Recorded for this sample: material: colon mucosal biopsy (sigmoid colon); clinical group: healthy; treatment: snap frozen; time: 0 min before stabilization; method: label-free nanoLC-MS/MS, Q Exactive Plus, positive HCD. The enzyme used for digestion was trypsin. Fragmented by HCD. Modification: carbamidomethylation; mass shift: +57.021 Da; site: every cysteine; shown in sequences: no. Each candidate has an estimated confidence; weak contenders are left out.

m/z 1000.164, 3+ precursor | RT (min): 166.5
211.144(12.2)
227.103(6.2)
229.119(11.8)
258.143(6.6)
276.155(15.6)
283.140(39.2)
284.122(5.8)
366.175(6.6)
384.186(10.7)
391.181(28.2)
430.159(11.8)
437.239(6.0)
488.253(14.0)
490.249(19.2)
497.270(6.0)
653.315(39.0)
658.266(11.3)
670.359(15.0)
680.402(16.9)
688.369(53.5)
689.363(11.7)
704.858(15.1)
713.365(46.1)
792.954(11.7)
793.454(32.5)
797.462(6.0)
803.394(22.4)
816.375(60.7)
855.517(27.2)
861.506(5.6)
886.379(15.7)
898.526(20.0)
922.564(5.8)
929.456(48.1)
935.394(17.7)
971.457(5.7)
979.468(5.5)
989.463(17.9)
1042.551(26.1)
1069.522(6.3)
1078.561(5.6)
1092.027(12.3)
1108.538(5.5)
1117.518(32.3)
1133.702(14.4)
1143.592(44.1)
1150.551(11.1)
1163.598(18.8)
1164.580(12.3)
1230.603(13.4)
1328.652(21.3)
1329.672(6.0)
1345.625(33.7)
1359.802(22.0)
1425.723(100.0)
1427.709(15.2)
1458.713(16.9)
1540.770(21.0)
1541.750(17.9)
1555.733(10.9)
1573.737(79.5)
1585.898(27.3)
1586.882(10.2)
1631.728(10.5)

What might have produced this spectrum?
KMDLTVN(+0.98)GEQLDLDPGQTLIYYVDEK
Posterior probability: 99%

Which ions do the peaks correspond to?
276.155	y2
391.181	y3
490.249	y4
653.315	y5
816.375	y6
929.456	y7
1042.551	y8
1143.592	y9
1425.723	y12
713.365	y12^2
488.253	b4
688.369	b6
803.394	b7
989.463	b9
1117.518	b10
1230.603	b11
1345.625	b12
1458.713	b13
1573.737	b14
258.143	y2-H2O
704.858	y12-NH3^2
670.359	b6-H2O
971.457	b9-H2O
1555.733	b14-H2O
1164.580	b21-H2O^2
229.119	int(DL)
283.140	int(PGQ)
384.186	int(PGQT)
430.159	int(N(+0.98)GEQ)
497.270	int(PGQTL)

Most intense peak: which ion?
m/z 1425.723 is identified as y12, representing the last 12 residues (PGQTLIYYVDEK), charge 1+.